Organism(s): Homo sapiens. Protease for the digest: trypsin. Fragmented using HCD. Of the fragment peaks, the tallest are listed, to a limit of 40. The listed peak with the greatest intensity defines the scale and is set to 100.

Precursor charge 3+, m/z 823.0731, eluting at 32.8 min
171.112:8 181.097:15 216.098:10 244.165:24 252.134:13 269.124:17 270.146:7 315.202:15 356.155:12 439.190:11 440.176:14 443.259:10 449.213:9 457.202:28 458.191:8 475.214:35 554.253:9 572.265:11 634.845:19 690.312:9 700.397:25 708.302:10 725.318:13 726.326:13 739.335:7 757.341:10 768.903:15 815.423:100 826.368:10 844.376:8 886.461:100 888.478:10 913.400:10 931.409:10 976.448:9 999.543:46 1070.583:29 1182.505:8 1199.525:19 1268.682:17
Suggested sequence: GTSQTPNASSPGNPTALAN(deam)GTVQAPK, secure
Matched intensity: 84%; Bonds covered: 14 of 25; Protein: Lysophospholipid acyltransferase LPCAT4 (LPCAT4, Q643R3); Residues: 495-520; Precursor neutral mass: 2466.197 Da; Residues the ladder does not order: G1-T5, N7-A8, P11-N13, P14-T15, G20-V22, P25-K26
Marked peaks:
- 216.098: int. SQ
- 244.165: y2
- 252.134: int. PTA-18
- 269.124: int. PGN
- 270.146: int. PTA
- 315.202: y3
- 356.155: b4-18
- 443.259: y4
- 457.202: b5-18
- 458.191: b5-17
- 475.214: b5
- 554.253: b6-18
- 572.265: b6
- 634.845: y13(2+)
- 700.397: y7
- 739.335: b8-18
- 757.341: b8
- 768.903: y16(2+)
- 815.423: y8
- 826.368: b9-18
- 844.376: b9
- 886.461: y9
- 913.400: b10-18
- 931.409: b10
- 999.543: y10
- 1070.583: y11
- 1182.505: b13-17
- 1199.525: b13
- 1268.682: y13